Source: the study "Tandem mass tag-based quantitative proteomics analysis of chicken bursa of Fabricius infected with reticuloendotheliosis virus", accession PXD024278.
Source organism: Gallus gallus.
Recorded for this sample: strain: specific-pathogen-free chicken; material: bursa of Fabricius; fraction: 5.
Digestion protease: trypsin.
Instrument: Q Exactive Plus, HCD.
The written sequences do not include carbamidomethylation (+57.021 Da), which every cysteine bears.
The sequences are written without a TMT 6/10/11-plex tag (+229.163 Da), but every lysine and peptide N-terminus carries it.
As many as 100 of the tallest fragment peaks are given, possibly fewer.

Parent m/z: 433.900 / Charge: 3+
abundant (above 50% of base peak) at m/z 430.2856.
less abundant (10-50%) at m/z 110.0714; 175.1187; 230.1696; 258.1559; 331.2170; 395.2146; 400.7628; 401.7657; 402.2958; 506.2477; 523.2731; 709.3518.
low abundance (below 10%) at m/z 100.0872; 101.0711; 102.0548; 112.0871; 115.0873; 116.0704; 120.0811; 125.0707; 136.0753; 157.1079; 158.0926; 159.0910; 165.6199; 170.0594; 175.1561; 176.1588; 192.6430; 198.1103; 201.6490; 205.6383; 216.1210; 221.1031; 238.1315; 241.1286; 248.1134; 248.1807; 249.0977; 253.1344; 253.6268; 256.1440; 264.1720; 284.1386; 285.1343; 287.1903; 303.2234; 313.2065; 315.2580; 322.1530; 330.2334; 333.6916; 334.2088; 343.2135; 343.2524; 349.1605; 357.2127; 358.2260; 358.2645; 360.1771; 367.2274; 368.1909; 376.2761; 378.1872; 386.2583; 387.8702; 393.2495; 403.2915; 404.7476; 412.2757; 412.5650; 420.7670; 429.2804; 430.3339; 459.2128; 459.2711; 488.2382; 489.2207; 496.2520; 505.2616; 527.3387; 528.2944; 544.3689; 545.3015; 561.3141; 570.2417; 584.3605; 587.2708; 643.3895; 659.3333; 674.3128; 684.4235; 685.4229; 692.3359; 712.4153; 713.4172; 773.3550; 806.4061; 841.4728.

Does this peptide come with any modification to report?
Yes - oxidation on M7.

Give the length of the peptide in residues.
8 residues long.

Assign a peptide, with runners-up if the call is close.
TVPWQHM[Oxidation]R 0.99

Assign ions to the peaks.
101.0711: imm. Q
110.0714: imm. H
112.0871: imm. R-NH3
157.1079: y1-H2O
158.0926: y1-NH3
159.0910: imm. W
175.1187: y1
230.1696: whole tag
256.1440: int PW-CO
258.1559: y2-CH4SO
284.1386: int PW
303.2234: a1
322.1530: y2
331.2170: b1
395.2146: y3-CH4SO
412.2757: b2-H2O
412.5650: precursor-CH4SO+++
430.2856: b2
459.2128: y3
523.2731: y4-CH4SO
527.3387: b3
570.2417: y4-NH3
587.2708: y4
685.4229: a4
709.3518: y5-CH4SO
713.4172: b4
773.3550: y5
806.4061: y6-CH4SO
841.4728: b5